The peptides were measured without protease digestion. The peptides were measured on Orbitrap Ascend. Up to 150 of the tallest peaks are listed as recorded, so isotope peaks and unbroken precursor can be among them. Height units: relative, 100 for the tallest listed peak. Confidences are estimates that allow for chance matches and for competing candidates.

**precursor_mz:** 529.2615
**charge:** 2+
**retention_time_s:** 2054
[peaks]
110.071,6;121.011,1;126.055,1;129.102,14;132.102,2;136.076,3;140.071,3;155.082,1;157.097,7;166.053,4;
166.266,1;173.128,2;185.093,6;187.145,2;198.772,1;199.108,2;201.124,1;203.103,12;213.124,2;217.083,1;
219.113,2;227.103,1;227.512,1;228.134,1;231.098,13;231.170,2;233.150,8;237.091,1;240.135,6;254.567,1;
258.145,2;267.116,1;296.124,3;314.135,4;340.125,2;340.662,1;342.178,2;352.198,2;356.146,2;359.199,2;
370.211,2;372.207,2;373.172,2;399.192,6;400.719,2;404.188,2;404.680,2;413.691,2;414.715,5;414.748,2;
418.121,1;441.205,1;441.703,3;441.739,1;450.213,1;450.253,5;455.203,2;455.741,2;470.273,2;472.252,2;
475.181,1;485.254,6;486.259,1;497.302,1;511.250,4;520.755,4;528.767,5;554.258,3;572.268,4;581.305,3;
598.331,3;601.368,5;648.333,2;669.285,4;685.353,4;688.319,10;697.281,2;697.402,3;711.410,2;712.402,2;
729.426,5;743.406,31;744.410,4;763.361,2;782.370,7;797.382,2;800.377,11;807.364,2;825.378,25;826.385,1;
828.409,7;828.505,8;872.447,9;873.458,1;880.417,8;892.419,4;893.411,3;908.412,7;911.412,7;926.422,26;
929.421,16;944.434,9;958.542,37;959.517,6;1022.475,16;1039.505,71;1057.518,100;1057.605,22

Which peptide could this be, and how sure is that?
KEDISDHTL
How sure: near certain, 99%
Other candidates: nothing close

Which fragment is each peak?
132.102: y1
233.150: y2
370.211: y3
572.268: y5
685.353: y6
800.377: y7
929.421: y8
258.145: b2
373.172: b3
688.319: b6
825.378: b7
926.422: b8
352.198: y3-H2O
554.258: y5-H2O
782.370: y7-H2O
911.412: y8-H2O
240.135: b2-H2O
356.146: b3-NH3
807.364: b7-H2O
404.188: b7-H2O 2+
404.680: b7-NH3 2+
908.412: b8-H2O
455.203: b8-NH3 2+
797.382: a7
520.755: precursor-NH3 2+
1057.518: precursor
340.125: int. SDH
110.071: imm(H)
826.385: b7 isotope